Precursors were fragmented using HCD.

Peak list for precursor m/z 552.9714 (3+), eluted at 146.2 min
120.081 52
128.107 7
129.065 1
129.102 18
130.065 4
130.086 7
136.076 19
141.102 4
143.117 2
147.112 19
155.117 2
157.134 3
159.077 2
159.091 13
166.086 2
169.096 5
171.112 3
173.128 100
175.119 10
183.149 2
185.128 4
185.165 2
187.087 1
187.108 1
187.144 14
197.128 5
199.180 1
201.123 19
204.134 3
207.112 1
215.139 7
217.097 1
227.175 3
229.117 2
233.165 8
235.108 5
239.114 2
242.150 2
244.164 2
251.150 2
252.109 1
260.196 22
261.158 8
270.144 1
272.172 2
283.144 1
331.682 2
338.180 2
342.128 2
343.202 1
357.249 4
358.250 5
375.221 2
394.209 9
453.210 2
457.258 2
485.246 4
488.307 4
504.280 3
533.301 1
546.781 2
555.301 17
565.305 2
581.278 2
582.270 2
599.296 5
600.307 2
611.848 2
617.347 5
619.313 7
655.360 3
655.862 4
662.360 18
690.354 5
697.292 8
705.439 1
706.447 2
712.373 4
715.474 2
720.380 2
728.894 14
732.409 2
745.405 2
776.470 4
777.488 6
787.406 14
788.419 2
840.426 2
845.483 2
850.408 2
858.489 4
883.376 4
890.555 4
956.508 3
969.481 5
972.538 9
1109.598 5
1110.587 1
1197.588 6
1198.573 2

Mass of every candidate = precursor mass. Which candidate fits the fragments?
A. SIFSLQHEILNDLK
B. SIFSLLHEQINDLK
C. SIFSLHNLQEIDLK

C: SIFSLHNLQEIDLK. Ion types: b and y; matched: 9 for A, 9 for B and 14 for C.

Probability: 99%
Peaks accounted for: 173.128: a(2), 120.081: F immonium, 260.196: y(2), 147.112: y(1), 201.123: b(2), 129.102: y(1)-H2O, 555.301: y(9)^2+, 728.894: y(12)^2+, 972.538: y(8), 261.158: IF internal, 233.165: IF-CO internal, 130.086: y(1)-NH3, 235.108: FS internal, 690.354: b(12)-H2O^2+, 617.347: y(5), 1109.598: y(9), 655.862: y(11)^2+ M+1, 858.489: y(7), 488.307: y(4), 655.360: y(11)^2+, 375.221: y(3), 611.848: y(10)^2+, 720.380: y(12)-NH3^2+, 745.405: y(6), 229.117: ID internal, 242.150: LQ internal, 338.180: SLH internal, 251.150: LH internal, 546.781: y(9)-NH3^2+, 207.112: FS-CO internal, 252.109: HN internal, 217.097: FS-H2O internal